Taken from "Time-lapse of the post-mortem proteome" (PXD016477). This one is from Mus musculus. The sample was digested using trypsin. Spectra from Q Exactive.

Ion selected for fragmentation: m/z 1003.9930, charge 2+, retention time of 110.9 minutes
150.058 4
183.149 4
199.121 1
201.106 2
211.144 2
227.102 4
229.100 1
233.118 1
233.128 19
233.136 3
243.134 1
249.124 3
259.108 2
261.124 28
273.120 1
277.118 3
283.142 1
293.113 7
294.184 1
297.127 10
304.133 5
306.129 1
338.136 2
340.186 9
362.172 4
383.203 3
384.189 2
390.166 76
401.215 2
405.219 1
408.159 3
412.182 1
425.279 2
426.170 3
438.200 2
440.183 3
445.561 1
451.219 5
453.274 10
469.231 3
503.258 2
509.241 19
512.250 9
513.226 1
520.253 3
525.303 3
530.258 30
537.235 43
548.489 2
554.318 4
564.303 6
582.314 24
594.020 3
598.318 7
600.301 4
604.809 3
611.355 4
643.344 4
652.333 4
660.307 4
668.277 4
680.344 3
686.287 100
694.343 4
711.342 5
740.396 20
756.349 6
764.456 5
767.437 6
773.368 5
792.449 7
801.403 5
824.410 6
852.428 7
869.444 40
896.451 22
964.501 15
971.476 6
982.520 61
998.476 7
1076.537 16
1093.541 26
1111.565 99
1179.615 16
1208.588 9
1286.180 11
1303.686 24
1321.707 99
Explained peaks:
y1 150.058
y2 297.127
y3 426.170
y5 686.287
y15(2+) 896.451
b3 273.120
b4 401.215
b5 530.258
b7 756.349
b8 869.444
b9 982.520
b10 1111.565
b11(2+) 604.809
b12 1321.707
y3-H2O 408.159
y5-H2O 668.277
b4-H2O 383.203
b4-NH3 384.189
b5-H2O 512.250
b5-NH3 513.226
b9-H2O 964.501
b12-H2O 1303.686
internal-PI-CO 183.149
internal-PI 211.144
internal-EP 227.102
internal-PY-CO 233.128
internal-EL 243.134
internal-EF-CO 249.124
internal-EF-H2O 259.108
internal-PY 261.124
internal-EF 277.118
internal-YE 293.113
internal-PEL 340.186
internal-PYE 390.166
internal-YEF 440.183
internal-PELL 453.274
internal-EPEL 469.231
internal-PYEF 537.235
internal-PELLE 582.314
internal-PIPYE 600.301
Proposed peptide: TNGKEPELLEPIPYEFM (99%)
Elemental formula: C92H139N19O29S; Calculated monoisotopic mass: 2005.9707 Da; Precursor mass error: +0.4 ppm; Share of listed intensity explained: 75%; Backbone bonds with an ion: 13 of 16; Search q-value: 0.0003; From protein: Large ribosomal subunit protein eL21 (Rpl21, O09167); Taxon: Mus musculus; Neutral mass: 2005.971 Da; Termini: one end was not made by the enzyme; Order not fixed by the main ion series: T1-N2, P6-E7, P13-Y14